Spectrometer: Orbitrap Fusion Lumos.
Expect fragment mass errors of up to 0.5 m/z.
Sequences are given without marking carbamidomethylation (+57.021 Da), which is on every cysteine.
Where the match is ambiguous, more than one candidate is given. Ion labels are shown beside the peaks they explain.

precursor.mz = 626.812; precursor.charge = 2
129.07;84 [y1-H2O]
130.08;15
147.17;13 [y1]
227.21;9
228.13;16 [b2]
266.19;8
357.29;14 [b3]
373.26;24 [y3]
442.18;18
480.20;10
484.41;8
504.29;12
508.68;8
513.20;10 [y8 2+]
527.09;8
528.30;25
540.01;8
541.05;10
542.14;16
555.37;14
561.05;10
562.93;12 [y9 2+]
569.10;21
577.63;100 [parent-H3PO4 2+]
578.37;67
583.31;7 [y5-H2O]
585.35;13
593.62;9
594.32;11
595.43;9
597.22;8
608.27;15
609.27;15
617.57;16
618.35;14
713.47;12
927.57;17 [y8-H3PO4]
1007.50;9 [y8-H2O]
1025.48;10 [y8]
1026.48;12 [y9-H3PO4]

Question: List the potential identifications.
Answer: QVES(ph)QIDILK [99%]

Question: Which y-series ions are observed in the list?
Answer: y1, y3, y8 and y9.

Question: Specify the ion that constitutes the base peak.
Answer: What appears at m/z 577.63 is parent-H3PO4 2+, namely the whole peptide after loss of phosphoric acid.